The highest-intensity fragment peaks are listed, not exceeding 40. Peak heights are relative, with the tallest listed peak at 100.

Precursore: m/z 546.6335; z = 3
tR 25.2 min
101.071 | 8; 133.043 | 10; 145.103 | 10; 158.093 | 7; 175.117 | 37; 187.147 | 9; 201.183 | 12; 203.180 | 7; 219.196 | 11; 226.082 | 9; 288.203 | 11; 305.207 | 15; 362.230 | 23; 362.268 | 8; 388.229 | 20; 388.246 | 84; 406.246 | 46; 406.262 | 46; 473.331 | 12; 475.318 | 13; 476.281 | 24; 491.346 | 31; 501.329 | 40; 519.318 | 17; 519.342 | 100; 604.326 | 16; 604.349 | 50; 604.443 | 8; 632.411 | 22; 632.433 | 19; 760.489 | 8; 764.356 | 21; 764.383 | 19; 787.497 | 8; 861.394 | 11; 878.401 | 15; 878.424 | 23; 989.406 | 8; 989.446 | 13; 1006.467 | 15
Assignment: [iTRAQ8plex]-TLIQNC[Carbamidomethyl]GASTIR, secure, 99%
Mods: an iTRAQ 8-plex tag on the N-terminus and carbamidomethylation on C6
Precursor error: -5.3 ppm
Intensity explained: 56%
Backbone bonds with an ion: 9 of 11
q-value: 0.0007
From protein: T-complex protein 1 subunit gamma (CCT3, A0ABI7XF76)
Observed mass: 1636.879 Da
Residues whose order the peaks leave open: G7-A8, S9-T10
Matched peaks: imm Q 101.071; imm C(cam) 133.043; y1-NH3 158.093; y1 175.117; y2 288.203; b1 406.262; y4 476.281; a2 491.346; b2-H2O 501.329; b2 519.342; y6 604.349; a3 604.443; b3 632.433; b4 760.489; y7 764.383; y8-NH3 861.394; y8 878.424; y9-NH3 989.446; y9 1006.467

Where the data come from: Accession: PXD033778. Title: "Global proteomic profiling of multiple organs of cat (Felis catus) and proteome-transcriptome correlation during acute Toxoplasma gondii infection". Material from Felis catus was analysed. Digested with trypsin. Acquired on TripleTOF 5600.